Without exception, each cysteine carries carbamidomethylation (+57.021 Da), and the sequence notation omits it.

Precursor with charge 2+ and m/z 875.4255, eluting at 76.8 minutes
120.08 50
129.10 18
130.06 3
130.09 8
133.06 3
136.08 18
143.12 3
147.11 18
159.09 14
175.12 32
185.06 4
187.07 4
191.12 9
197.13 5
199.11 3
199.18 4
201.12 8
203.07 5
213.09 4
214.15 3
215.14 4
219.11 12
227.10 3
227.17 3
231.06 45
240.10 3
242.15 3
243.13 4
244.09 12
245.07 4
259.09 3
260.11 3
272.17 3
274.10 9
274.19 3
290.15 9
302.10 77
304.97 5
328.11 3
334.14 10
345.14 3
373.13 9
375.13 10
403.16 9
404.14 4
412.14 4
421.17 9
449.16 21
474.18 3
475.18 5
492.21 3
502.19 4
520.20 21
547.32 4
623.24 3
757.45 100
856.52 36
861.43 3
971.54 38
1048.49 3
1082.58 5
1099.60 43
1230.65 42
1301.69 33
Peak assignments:
175.12  y1 +R
274.19  y2 +V
547.32  y5 +SSV
757.45  y7 +PL
856.52  y8 +V
971.54  y9 +D
1099.60  y10 +Q
1230.65  y11 +M
1301.69  y12 +A
231.06  b2 +DD
302.10  b3 +A
449.16  b4 +F
520.20  b5 +A
1082.58  y10-NH3
502.19  b5-H2O
203.07  a2
274.10  a3
421.17  a4
492.21  a5
187.07  DA internal
191.12  AF-CO internal
197.13  VP internal
201.12  LS internal
219.11  AF internal
244.09  QD internal
260.11  MQ internal
290.15  AFA internal
334.14  DAF internal
375.13  MQD internal
120.08  imm. F
Hits: {"DDAFAMQDVPLSSVVR": "confident"}
Calculated monoisotopic mass: 1748.8403 Da | Precursor mass error: -2.2 ppm | Share of listed intensity explained: 78% | Backbone bonds with an ion: 11 of 15 | Protein match: Large ribosomal subunit protein uL11m (Mrpl11, Q9CQF0) | Protein positions: 127-142 | Observed mass: 1748.836 Da

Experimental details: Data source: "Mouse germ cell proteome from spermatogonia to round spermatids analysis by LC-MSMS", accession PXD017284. Organism(s): Mus musculus. Recorded for this sample: material: male germ cells; fraction: fraction 1. Proteins were cut into peptides with trypsin. Mass spectrometer Q Exactive HF, fragmentation HCD.